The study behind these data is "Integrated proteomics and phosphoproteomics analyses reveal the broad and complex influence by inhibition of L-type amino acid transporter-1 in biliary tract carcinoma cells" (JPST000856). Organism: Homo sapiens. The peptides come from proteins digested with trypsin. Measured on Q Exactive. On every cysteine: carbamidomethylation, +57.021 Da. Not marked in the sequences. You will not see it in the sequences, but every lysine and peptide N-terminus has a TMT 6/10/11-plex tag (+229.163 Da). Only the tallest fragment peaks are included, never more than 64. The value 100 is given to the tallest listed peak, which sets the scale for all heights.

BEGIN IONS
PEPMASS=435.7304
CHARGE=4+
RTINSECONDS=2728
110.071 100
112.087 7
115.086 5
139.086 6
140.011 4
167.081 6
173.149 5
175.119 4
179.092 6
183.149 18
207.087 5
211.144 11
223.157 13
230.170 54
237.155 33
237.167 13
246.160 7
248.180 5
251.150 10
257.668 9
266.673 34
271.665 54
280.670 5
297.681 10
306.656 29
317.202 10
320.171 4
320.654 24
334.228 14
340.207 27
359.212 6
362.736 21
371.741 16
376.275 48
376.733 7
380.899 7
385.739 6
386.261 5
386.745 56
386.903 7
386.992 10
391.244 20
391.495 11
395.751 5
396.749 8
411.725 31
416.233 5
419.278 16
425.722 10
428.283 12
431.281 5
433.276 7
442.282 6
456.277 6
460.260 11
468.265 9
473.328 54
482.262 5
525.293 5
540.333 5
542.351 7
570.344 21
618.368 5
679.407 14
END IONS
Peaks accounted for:
- y1, 376.28
- y2, 473.33
- y2 2+, 237.17
- b1, 317.20
- b2 2+, 237.16
- b3 2+, 320.65
- b5 2+, 425.72
- b6 2+, 482.26
- y3-H3PO4, 542.35
- y4-H3PO4, 679.41
- y4-H3PO4 2+, 340.21
- y5-H3PO4 2+, 396.75
- b2-NH3, 456.28
- b3-H3PO4 2+, 271.67
- b5-H3PO4 2+, 376.73
- b6-H3PO4 2+, 433.28
- internal PI-CO, 183.15
- internal PI, 211.14
- internal IH-CO, 223.16
- internal IH, 251.15
- Imm-H, 110.07
- Imm-R-NH3, 112.09
- whole tag, 230.17
Best candidate: SRS[Phospho]PIIHS[Phospho]PK
Probability correct: 99%
Mods: phosphorylation on S3 and phosphorylation on S8
Calculated monoisotopic mass: 1738.8938 Da
Matched intensity: 54%
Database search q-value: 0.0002
Protein's organism: Homo sapiens